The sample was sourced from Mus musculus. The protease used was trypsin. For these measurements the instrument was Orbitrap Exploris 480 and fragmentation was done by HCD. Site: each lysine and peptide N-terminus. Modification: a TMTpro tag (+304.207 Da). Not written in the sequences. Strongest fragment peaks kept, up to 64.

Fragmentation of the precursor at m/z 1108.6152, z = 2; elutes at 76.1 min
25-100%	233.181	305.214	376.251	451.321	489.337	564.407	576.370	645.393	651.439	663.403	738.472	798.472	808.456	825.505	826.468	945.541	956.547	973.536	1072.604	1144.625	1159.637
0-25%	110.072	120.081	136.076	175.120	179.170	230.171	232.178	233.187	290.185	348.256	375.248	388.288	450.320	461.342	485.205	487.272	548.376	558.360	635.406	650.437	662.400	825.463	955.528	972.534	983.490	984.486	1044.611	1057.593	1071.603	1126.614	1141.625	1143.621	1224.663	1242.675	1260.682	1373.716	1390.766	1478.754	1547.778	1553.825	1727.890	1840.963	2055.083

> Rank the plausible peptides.
AISSYFVSTMSSSIK
P(correct): 0.99

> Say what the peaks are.
451.32 -> y1; 376.25 -> b1; 973.54 -> b6; 826.47 -> b5; 489.34 -> b2; 1072.60 -> b7; 1144.63 -> y8; 663.40 -> b4; 576.37 -> b3; 825.51 -> y5; 738.47 -> y4; 305.21 -> cleaved tag; 651.44 -> y3; 808.46 -> b5-18; 945.54 -> a6; 798.47 -> a5; 564.41 -> y2; 1159.64 -> b8; 645.39 -> b4-18; 956.55 -> y6; 1057.59 -> y7; 1242.68 -> b9-18; 348.26 -> a1; 461.34 -> a2; 1390.77 -> y10; 1141.63 -> b8-18; 120.08 -> imm F; 635.41 -> a4; 136.08 -> imm Y; 1044.61 -> a7; 1373.72 -> b10-18; 548.38 -> a3; 1260.68 -> b9; 1727.89 -> y13; 485.21 -> int(SSYF); 1840.96 -> y14; 1478.75 -> b11; 1553.83 -> y11; 1126.61 -> y8-18; 558.36 -> b3-18; 1547.78 -> b12-18; 955.53 -> b6-18

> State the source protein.
Core histone macro-H2A.1 (Macroh2a1, Q9QZQ8), residues 330 to 344.

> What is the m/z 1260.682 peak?
m/z 1260.682 corresponds to b9, i.e. the first 9 residues (AISSYFVST), charge 1+.

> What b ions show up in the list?
b1, b2, b3, b4, b5, b6, b7, b8, b9 and b11.

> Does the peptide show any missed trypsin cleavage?
No.